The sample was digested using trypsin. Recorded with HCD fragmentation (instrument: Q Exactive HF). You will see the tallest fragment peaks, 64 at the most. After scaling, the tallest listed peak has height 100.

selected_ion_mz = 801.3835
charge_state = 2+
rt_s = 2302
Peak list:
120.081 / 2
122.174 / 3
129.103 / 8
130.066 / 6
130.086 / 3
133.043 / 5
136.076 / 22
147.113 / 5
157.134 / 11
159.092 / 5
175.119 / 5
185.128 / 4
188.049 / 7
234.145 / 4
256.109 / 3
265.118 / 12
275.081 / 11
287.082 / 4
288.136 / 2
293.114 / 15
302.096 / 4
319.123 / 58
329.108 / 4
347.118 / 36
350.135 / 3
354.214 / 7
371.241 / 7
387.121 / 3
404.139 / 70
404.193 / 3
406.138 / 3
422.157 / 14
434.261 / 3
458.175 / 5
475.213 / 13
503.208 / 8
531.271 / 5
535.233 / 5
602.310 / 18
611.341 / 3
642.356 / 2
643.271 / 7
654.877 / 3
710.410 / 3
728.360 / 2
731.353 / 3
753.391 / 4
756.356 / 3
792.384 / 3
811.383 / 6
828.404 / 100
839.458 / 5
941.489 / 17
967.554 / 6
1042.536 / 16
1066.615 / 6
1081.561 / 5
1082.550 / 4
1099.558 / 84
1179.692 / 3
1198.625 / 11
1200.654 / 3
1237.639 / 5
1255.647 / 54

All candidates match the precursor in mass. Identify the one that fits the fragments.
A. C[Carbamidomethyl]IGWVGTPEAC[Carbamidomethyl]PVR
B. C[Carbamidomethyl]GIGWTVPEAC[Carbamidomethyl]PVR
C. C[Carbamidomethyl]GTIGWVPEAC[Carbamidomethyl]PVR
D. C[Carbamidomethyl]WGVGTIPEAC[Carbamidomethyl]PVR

C[Carbamidomethyl]WGVGTIPEAC[Carbamidomethyl]PVR (D). Ion matches (b and y): 6 for A, 6 for B, 6 for C and 14 for D.

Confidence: confident, 99%
Peak labels:
175.119	y1
371.241	y3
531.271	y4
602.310	y5
731.353	y6
828.404	y7
941.489	y8
1042.536	y9
1099.558	y10
1198.625	y11
1255.647	y12
347.118	b2
404.139	b3
503.208	b4
354.214	y3-NH3
811.383	y7-NH3
1237.639	y12-H2O
329.108	b2-H2O
643.271	b6-H2O
756.356	b7-H2O
133.043	a1
319.123	a2
475.213	a4
792.384	precursor-H2O 2+
159.092	imm W